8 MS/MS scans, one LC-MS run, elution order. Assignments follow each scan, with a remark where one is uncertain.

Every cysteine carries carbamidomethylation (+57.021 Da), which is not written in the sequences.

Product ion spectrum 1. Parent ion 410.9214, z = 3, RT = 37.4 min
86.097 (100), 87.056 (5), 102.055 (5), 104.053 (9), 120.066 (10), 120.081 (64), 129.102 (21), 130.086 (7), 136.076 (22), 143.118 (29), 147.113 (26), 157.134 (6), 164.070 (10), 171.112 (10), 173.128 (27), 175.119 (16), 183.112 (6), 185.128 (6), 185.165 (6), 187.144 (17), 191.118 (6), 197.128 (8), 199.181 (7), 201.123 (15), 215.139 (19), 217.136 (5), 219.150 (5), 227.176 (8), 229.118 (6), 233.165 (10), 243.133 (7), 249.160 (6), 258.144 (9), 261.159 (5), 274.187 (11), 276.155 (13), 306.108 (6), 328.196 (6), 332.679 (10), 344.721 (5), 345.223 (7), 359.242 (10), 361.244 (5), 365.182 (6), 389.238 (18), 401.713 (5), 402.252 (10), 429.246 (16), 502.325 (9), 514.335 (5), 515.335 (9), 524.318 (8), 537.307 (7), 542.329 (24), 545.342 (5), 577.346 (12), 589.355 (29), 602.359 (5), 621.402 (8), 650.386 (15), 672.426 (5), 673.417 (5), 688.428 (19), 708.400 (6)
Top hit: KGAATIVSLLEK with an M+1 precursor
Posterior probability: 99%
Other contenders: none
Residues the ladder does not order: K1-A4
Matched peaks:
86.097 100 immonium L/I
87.056 5 unknown
102.055 5 immonium E
104.053 9 unknown
120.066 10 unknown
120.081 64 b_3-H2O(2+)
129.102 21 y_1-H2O
130.086 7 y_1-NH3
136.076 22 unknown
143.118 29 unknown
147.113 26 y_1
157.134 6 unknown
164.070 10 unknown
171.112 10 unknown
173.128 27 int. SL-CO
175.119 16 unknown
183.112 6 int. SL-H2O
185.128 6 unknown
185.165 6 unknown
187.144 17 int. TI-CO
191.118 6 unknown
197.128 8 int. TI-H2O
199.181 7 int. LL-CO
201.123 15 int. SL
215.139 19 int. TI
217.136 5 unknown
219.150 5 unknown
227.176 8 int. LL
229.118 6 unknown
233.165 10 unknown
243.133 7 int. LE
249.160 6 unknown
258.144 9 y_2-H2O
261.159 5 unknown
274.187 11 unknown
276.155 13 y_2
306.108 6 unknown
328.196 6 b_4
332.679 10 unknown
344.721 5 y_6(2+)
345.223 7 y_6(2+) isotope
359.242 10 unknown
361.244 5 unknown
365.182 6 unknown
389.238 18 y_3
401.713 5 unknown
402.252 10 unknown
429.246 16 b_5
502.325 9 y_4
514.335 5 a_6
515.335 9 a_6 isotope
524.318 8 b_6-H2O
537.307 7 unknown
542.329 24 b_6
545.342 5 unknown
577.346 12 unknown
589.355 29 y_5
602.359 5 unknown
621.402 8 unknown
650.386 15 unknown
672.426 5 unknown
673.417 5 unknown
688.428 19 y_6
708.400 6 unknown

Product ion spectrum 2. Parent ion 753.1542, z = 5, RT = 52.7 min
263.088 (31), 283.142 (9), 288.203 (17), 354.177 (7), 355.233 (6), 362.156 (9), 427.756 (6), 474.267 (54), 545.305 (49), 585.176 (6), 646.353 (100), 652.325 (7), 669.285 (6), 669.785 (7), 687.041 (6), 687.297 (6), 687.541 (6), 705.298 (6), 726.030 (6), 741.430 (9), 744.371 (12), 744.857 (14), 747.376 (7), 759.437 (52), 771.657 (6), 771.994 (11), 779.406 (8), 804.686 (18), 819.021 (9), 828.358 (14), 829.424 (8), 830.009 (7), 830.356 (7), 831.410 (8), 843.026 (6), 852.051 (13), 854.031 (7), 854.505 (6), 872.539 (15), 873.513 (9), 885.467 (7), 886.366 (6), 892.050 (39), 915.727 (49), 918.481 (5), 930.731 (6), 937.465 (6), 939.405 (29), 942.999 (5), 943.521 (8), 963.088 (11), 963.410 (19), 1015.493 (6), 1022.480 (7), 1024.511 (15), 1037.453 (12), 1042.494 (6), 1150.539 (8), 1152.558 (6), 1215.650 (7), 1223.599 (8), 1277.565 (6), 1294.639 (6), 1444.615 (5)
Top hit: MMVSLCTANRDESMTTDHHAAQADAAALLTAGELR with an M+3 precursor
Posterior probability: 55%
Other contenders: MMVSLCTAN(+0.98)RDESMTTDHHAAQADAAALLTAGELR with an M+2 precursor [30%]
Matched peaks (top candidate):
263.088 31 b_2
283.142 9 unknown
288.203 17 y_2
354.177 7 unknown
355.233 6 unknown
362.156 9 b_3
427.756 6 y_8-H2O(2+)
474.267 54 y_4
545.305 49 y_5
585.176 6 unknown
646.353 100 y_6
652.325 7 unknown
669.285 6 unknown
669.785 7 unknown
687.041 6 unknown
687.297 6 unknown
687.541 6 unknown
705.298 6 unknown
726.030 6 unknown
741.430 9 y_7-H2O
744.371 12 unknown
744.857 14 unknown
747.376 7 unknown
759.437 52 y_7
771.657 6 unknown
771.994 11 unknown
779.406 8 unknown
804.686 18 unknown
819.021 9 unknown
828.358 14 unknown
829.424 8 unknown
830.009 7 b_22(3+)
830.356 7 unknown
831.410 8 unknown
843.026 6 unknown
852.051 13 unknown
854.031 7 unknown
854.505 6 y_8-H2O
872.539 15 unknown
873.513 9 unknown
885.467 7 unknown
886.366 6 unknown
892.050 39 b_24(3+)
915.727 49 b_25(3+)
918.481 5 unknown
930.731 6 unknown
937.465 6 unknown
939.405 29 b_26(3+)
942.999 5 unknown
943.521 8 unknown
963.088 11 b_27(3+)
963.410 19 b_17-H2O(2+)
1015.493 6 unknown
1022.480 7 unknown
1024.511 15 unknown
1037.453 12 unknown
1042.494 6 unknown
1150.539 8 unknown
1152.558 6 unknown
1215.650 7 unknown
1223.599 8 unknown
1277.565 6 unknown
1294.639 6 unknown
1444.615 5 unknown

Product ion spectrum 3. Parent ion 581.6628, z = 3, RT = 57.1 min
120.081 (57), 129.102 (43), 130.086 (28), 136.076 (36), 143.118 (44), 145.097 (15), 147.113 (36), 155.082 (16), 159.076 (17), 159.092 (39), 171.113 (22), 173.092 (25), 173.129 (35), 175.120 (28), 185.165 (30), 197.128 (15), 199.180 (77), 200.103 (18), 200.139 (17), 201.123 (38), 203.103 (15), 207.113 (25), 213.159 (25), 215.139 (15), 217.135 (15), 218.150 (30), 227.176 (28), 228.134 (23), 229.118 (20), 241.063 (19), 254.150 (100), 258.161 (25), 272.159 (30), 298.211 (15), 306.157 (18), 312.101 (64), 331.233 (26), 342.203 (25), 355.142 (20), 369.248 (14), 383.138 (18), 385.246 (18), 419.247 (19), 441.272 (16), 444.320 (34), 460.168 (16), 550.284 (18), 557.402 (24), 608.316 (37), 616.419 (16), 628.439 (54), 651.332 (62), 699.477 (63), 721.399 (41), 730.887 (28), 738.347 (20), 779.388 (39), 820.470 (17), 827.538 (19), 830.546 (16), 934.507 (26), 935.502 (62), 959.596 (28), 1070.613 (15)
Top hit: ATVISAEGDAQAAILLAK with an M+1 precursor
Posterior probability: 99%
Other contenders: none
Residues the ladder does not order: A1-T2, S5-E7, G8-A10
Matched peaks:
120.081 57 unknown
129.102 43 y_1-H2O
130.086 28 y_1-NH3
136.076 36 unknown
143.118 44 unknown
145.097 15 a_2
147.113 36 y_1
155.082 16 b_2-H2O
159.076 17 unknown
159.092 39 unknown
171.113 22 unknown
173.092 25 b_2
173.129 35 unknown
175.120 28 unknown
185.165 30 unknown
197.128 15 unknown
199.180 77 unknown
200.103 18 unknown
200.139 17 y_2-H2O
201.123 38 y_2-NH3
203.103 15 unknown
207.113 25 unknown
213.159 25 unknown
215.139 15 unknown
217.135 15 unknown
218.150 30 y_2
227.176 28 unknown
228.134 23 unknown
229.118 20 unknown
241.063 19 unknown
254.150 100 b_3-H2O
258.161 25 unknown
272.159 30 b_3
298.211 15 int. AIL
306.157 18 unknown
312.101 64 unknown
331.233 26 y_3
342.203 25 unknown
355.142 20 unknown
369.248 14 int. AAIL
383.138 18 unknown
385.246 18 b_4
419.247 19 unknown
441.272 16 y_9-NH3(2+)
444.320 34 y_4
460.168 16 unknown
550.284 18 unknown
557.402 24 y_5
608.316 37 unknown
616.419 16 unknown
628.439 54 y_6
651.332 62 unknown
699.477 63 y_7
721.399 41 unknown
730.887 28 unknown
738.347 20 unknown
779.388 39 unknown
820.470 17 unknown
827.538 19 y_8
830.546 16 unknown
934.507 26 unknown
935.502 62 unknown
959.596 28 unknown
1070.613 15 y_11

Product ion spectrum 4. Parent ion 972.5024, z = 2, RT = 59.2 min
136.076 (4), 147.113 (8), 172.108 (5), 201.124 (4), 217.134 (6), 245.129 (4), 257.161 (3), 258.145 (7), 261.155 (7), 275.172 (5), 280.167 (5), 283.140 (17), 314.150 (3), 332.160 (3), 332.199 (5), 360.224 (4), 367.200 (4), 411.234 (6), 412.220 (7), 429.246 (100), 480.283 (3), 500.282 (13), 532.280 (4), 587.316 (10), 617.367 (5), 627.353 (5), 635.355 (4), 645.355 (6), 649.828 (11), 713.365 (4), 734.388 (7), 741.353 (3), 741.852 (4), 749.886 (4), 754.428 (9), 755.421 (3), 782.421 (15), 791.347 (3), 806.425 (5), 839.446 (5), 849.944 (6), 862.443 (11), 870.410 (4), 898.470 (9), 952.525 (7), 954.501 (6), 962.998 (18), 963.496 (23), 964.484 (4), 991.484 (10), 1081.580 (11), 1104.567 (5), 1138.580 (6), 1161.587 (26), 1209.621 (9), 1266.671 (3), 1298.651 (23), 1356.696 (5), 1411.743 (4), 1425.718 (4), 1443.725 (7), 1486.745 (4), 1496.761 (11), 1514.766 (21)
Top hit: FPSLSLHGIEGAFSAPGQK with an M+1 precursor
Posterior probability: 99%
Other contenders: none
Residues the ladder does not order: P16-G17
Matched peaks:
136.076 4 unknown
147.113 8 y_1
172.108 5 unknown
201.124 4 int. SL
217.134 6 a_2
245.129 4 b_2
257.161 3 y_2-H2O
258.145 7 y_2-NH3
261.155 7 unknown
275.172 5 y_2
280.167 5 unknown
283.140 17 int. PGQ
314.150 3 b_3-H2O
332.160 3 b_3
332.199 5 unknown
360.224 4 unknown
367.200 4 unknown
411.234 6 y_4-H2O
412.220 7 y_4-NH3
429.246 100 y_4
480.283 3 unknown
500.282 13 y_5
532.280 4 b_5
587.316 10 y_6
617.367 5 a_6
627.353 5 b_6-H2O
635.355 4 int. PSLSLH
645.355 6 b_6
649.828 11 y_13(2+)
713.365 4 b_14-H2O(2+)
734.388 7 y_7
741.353 3 unknown
741.852 4 unknown
749.886 4 y_15(2+)
754.428 9 a_7
755.421 3 unknown
782.421 15 b_7
791.347 3 unknown
806.425 5 unknown
839.446 5 b_8
849.944 6 y_17(2+)
862.443 11 y_9
870.410 4 unknown
898.470 9 y_18(2+)
952.525 7 b_9
954.501 6 unknown
962.998 18 precursor-H2O(2+)
963.496 23 precursor-NH3(2+)
964.484 4 unknown
991.484 10 y_10
1081.580 11 b_10
1104.567 5 y_11
1138.580 6 b_11
1161.587 26 y_12
1209.621 9 b_12
1266.671 3 unknown
1298.651 23 y_13
1356.696 5 b_13
1411.743 4 y_14
1425.718 4 b_14-H2O
1443.725 7 b_14
1486.745 4 unknown
1496.761 11 b_15-H2O
1514.766 21 b_15

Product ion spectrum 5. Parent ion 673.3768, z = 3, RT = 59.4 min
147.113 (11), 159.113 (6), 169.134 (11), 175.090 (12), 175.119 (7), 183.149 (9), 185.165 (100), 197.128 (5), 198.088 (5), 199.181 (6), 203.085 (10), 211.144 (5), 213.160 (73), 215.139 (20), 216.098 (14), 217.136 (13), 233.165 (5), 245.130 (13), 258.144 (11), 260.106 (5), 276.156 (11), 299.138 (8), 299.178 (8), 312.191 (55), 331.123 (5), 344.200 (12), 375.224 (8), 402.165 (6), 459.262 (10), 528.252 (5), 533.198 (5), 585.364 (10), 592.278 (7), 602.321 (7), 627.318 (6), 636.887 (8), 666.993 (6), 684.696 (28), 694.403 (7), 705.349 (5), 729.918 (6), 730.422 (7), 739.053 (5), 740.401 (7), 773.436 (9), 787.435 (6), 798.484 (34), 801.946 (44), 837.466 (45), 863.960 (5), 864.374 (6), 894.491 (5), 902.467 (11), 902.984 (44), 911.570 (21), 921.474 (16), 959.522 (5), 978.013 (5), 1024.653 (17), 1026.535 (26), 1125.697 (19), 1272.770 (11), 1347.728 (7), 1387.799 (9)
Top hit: VLMAGSADFTLIGRPIVEK with an M+1 precursor
Posterior probability: 99%
Other contenders: none
Residues the ladder does not order: G13-R14, P15-I16
Matched peaks:
147.113 11 y_1
159.113 6 unknown
169.134 11 unknown
175.090 12 int. MA-CO
175.119 7 unknown
183.149 9 int. PI-CO
185.165 100 a_2
197.128 5 int. TL-H2O
198.088 5 int. AGS-H2O
199.181 6 unknown
203.085 10 int. MA
211.144 5 int. PI
213.160 73 b_2
215.139 20 int. TL
216.098 14 int. AGS
217.136 13 int. LM-CO
233.165 5 unknown
245.130 13 int. LM
258.144 11 y_2-H2O
260.106 5 int. MAG
276.156 11 y_2
299.138 8 unknown
299.178 8 unknown
312.191 55 unknown
331.123 5 int. GSAD
344.200 12 b_3
375.224 8 y_3
402.165 6 unknown
459.262 10 unknown
528.252 5 unknown
533.198 5 unknown
585.364 10 y_5
592.278 7 unknown
602.321 7 unknown
627.318 6 unknown
636.887 8 y_11(2+)
666.993 6 unknown
684.696 28 unknown
694.403 7 y_12(2+)
705.349 5 unknown
729.918 6 y_13(2+)
730.422 7 y_13(2+) isotope
739.053 5 unknown
740.401 7 unknown
773.436 9 y_14(2+)
787.435 6 unknown
798.484 34 y_7
801.946 44 y_15(2+)
837.466 45 y_16(2+)
863.960 5 unknown
864.374 6 unknown
894.491 5 unknown
902.467 11 unknown
902.984 44 y_17(2+)
911.570 21 y_8
921.474 16 unknown
959.522 5 y_18(2+)
978.013 5 unknown
1024.653 17 y_9
1026.535 26 unknown
1125.697 19 y_10
1272.770 11 y_11
1347.728 7 unknown
1387.799 9 y_12

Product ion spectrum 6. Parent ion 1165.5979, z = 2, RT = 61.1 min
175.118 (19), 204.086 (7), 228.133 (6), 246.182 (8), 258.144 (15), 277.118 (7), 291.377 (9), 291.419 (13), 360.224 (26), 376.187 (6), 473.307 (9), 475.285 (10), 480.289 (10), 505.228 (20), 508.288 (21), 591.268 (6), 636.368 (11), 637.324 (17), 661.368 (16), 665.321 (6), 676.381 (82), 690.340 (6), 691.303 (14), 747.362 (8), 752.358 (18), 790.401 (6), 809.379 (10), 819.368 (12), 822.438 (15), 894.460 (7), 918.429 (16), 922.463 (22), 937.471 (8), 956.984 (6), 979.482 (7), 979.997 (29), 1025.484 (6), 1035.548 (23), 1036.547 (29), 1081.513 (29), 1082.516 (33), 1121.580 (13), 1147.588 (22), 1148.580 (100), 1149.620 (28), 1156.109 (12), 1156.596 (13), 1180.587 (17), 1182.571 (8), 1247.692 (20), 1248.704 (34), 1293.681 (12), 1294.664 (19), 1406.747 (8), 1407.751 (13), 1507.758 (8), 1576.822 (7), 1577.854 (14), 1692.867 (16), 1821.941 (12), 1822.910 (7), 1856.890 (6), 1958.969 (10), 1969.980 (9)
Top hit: SGIIHEDGLLLVGSDGEYINVK with an M+2 precursor
Posterior probability: 90%
Other contenders: none
Residues the ladder does not order: S1-I3, G13-S14, G16-E17, V21-K22
Matched peaks:
175.118 19 unknown
204.086 7 unknown
228.133 6 unknown
246.182 8 y_2
258.144 15 b_3
277.118 7 unknown
291.377 9 unknown
291.419 13 unknown
360.224 26 y_3
376.187 6 unknown
473.307 9 y_4
475.285 10 unknown
480.289 10 a_5
505.228 20 unknown
508.288 21 b_5
591.268 6 unknown
636.368 11 y_5
637.324 17 b_6
661.368 16 unknown
665.321 6 unknown
676.381 82 unknown
690.340 6 unknown
691.303 14 unknown
747.362 8 unknown
752.358 18 b_7
790.401 6 unknown
809.379 10 b_8
819.368 12 unknown
822.438 15 y_7
894.460 7 unknown
918.429 16 unknown
922.463 22 b_9
937.471 8 y_8
956.984 6 unknown
979.482 7 y_18(2+)
979.997 29 unknown
1025.484 6 unknown
1035.548 23 b_10
1036.547 29 b_10 isotope
1081.513 29 y_10
1082.516 33 y_10 isotope
1121.580 13 unknown
1147.588 22 unknown
1148.580 100 unknown
1149.620 28 unknown
1156.109 12 precursor-NH3(2+)
1156.596 13 unknown
1180.587 17 y_11
1182.571 8 unknown
1247.692 20 b_12
1248.704 34 b_12 isotope
1293.681 12 y_12
1294.664 19 unknown
1406.747 8 y_13
1407.751 13 y_13 isotope
1507.758 8 unknown
1576.822 7 unknown
1577.854 14 unknown
1692.867 16 b_17
1821.941 12 unknown
1822.910 7 unknown
1856.890 6 unknown
1958.969 10 unknown
1969.980 9 unknown

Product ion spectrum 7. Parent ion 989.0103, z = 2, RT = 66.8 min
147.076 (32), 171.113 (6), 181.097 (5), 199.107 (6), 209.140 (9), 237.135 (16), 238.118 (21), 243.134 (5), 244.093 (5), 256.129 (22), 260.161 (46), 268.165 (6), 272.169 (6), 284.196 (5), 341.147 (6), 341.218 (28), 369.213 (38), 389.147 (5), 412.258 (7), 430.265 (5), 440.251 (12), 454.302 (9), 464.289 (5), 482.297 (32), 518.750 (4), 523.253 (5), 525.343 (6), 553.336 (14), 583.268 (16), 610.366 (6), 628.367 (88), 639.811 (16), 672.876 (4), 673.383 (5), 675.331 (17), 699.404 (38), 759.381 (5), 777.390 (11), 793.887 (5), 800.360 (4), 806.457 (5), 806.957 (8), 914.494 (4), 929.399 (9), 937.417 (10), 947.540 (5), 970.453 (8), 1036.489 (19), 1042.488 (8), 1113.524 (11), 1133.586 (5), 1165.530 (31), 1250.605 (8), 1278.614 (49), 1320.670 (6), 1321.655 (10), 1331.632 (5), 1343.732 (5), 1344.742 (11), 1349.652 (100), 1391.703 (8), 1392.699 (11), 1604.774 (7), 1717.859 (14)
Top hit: HVPENSICVEIAPTGLLQ
Posterior probability: 99%
Other contenders: none
Residues the ladder does not order: H1-V2, P3-I7, P13-T14
Matched peaks:
147.076 32 y_1
171.113 6 int. GL
181.097 5 int. PT-H2O
199.107 6 int. PT
209.140 9 a_2
237.135 16 b_2
238.118 21 int. PTG-H2O
243.134 5 y_2-NH3
244.093 5 int. EN
256.129 22 int. PTG
260.161 46 y_2
268.165 6 unknown
272.169 6 unknown
284.196 5 int. GLL
341.147 6 int. PEN
341.218 28 unknown
369.213 38 int. PTGL
389.147 5 int. CVE
412.258 7 y_4-H2O
430.265 5 y_4
440.251 12 unknown
454.302 9 unknown
464.289 5 unknown
482.297 32 int. PTGLL
518.750 4 b_9(2+)
523.253 5 unknown
525.343 6 unknown
553.336 14 unknown
583.268 16 b_10(2+)
610.366 6 unknown
628.367 88 y_6
639.811 16 b_11(2+)
672.876 4 unknown
673.383 5 unknown
675.331 17 b_12(2+)
699.404 38 y_7
759.381 5 b_7-H2O
777.390 11 b_7
793.887 5 b_15-H2O(2+)
800.360 4 unknown
806.457 5 unknown
806.957 8 unknown
914.494 4 unknown
929.399 9 unknown
937.417 10 b_8
947.540 5 unknown
970.453 8 unknown
1036.489 19 b_9
1042.488 8 unknown
1113.524 11 unknown
1133.586 5 unknown
1165.530 31 b_10
1250.605 8 unknown
1278.614 49 b_11
1320.670 6 unknown
1321.655 10 a_12
1331.632 5 b_12-H2O
1343.732 5 unknown
1344.742 11 unknown
1349.652 100 b_12
1391.703 8 unknown
1392.699 11 unknown
1604.774 7 b_15
1717.859 14 b_16

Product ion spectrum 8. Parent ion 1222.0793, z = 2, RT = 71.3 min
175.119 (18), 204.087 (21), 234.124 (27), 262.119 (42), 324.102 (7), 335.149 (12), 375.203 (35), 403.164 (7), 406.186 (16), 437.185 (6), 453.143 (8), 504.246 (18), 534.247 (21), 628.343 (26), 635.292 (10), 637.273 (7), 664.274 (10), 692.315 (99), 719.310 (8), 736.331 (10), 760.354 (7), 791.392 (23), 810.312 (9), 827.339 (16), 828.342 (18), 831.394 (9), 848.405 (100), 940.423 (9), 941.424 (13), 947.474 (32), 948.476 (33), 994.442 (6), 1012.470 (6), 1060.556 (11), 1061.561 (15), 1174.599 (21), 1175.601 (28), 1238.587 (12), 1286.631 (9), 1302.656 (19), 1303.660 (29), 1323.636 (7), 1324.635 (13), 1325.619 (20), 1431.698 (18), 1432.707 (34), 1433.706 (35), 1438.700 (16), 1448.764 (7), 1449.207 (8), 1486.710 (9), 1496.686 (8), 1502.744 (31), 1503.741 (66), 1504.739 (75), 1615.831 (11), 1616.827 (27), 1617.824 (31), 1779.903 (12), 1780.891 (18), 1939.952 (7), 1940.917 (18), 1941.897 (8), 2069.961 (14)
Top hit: NFIECYIAEQNLVGVGTGAACR with an M+1 precursor
Posterior probability: 80%
Other contenders: NFIECYIAEQ(+0.98)NLVGVGTGAACR [5%]
Matched peaks (top candidate):
175.119 18 y_1
204.087 21 unknown
234.124 27 a_2
262.119 42 b_2
324.102 7 int. CY
335.149 12 y_2
375.203 35 b_3
403.164 7 int. IEC
406.186 16 y_3
437.185 6 int. CYI
453.143 8 int. ECY
504.246 18 b_4
534.247 21 y_5
628.343 26 unknown
635.292 10 y_6
637.273 7 unknown
664.274 10 b_5
692.315 99 y_7
719.310 8 unknown
736.331 10 unknown
760.354 7 unknown
791.392 23 unknown
810.312 9 b_6-NH3
827.339 16 b_6
828.342 18 b_6 isotope
831.394 9 unknown
848.405 100 y_9
940.423 9 b_7
941.424 13 b_7 isotope
947.474 32 y_10
948.476 33 y_10 isotope
994.442 6 b_8-NH3
1012.470 6 unknown
1060.556 11 y_11
1061.561 15 y_11 isotope
1174.599 21 y_12
1175.601 28 y_12 isotope
1238.587 12 unknown
1286.631 9 unknown
1302.656 19 y_13
1303.660 29 y_13 isotope
1323.636 7 unknown
1324.635 13 unknown
1325.619 20 unknown
1431.698 18 y_14
1432.707 34 y_14 isotope
1433.706 35 y_14 2nd isotope
1438.700 16 unknown
1448.764 7 unknown
1449.207 8 unknown
1486.710 9 unknown
1496.686 8 unknown
1502.744 31 y_15
1503.741 66 y_15 isotope
1504.739 75 y_15 2nd isotope
1615.831 11 y_16
1616.827 27 y_16 isotope
1617.824 31 y_16 2nd isotope
1779.903 12 unknown
1780.891 18 unknown
1939.952 7 unknown
1940.917 18 unknown
1941.897 8 unknown
2069.961 14 unknown

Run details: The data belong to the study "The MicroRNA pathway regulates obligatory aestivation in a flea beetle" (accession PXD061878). In terms of species, the sample is from Psylliodes chrysocephalus. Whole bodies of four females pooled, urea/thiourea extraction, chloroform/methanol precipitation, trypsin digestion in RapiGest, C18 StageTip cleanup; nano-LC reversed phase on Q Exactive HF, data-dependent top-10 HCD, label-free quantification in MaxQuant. Conditions of this sample: material: whole body, adult females (pool of 4). The digest was prepared with trypsin. Frag. method: HCD.